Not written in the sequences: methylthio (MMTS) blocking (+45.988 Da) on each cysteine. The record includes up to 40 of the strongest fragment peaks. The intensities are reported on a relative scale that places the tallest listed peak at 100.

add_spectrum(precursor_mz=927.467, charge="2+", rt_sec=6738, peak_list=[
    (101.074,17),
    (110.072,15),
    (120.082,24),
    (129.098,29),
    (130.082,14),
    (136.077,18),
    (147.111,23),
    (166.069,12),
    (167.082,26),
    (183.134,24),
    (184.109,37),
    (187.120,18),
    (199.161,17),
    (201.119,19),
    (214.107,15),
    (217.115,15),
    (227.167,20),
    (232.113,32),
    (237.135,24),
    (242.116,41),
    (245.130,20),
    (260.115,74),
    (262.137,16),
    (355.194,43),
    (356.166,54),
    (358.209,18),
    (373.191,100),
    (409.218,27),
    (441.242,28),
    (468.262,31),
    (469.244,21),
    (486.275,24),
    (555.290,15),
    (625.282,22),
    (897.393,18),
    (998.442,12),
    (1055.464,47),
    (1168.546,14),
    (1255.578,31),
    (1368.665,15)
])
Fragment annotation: immonium F = 120.082, y1 = 147.111, a2 = 232.113, int ML = 245.130, y2 = 262.137, b3-NH3 = 356.166, b3 = 373.191, b4-H2O = 468.262, b4-NH3 = 469.244, b4 = 486.275, y5 = 625.282, y8 = 897.393, y9 = 998.442, y10 = 1055.464, y11 = 1168.546, y12 = 1255.578, y13 = 1368.665
Hits:
  QMLLLSLGTGTNSEFDK: 0.99
Modifications: none
Molecular formula: C80H132N20O28S
Calculated mass: 1852.9241 Da
Neutral mass: 1852.919 Da

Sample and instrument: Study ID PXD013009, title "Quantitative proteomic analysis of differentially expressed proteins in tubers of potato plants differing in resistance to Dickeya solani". The biological material was derived from Solanum tuberosum. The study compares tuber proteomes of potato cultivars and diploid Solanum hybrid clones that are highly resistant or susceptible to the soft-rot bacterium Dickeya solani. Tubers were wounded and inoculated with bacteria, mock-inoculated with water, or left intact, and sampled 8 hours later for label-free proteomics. Sample conditions: material: tuber tissue. The enzyme used for digestion was trypsin. Spectra from Q Exactive.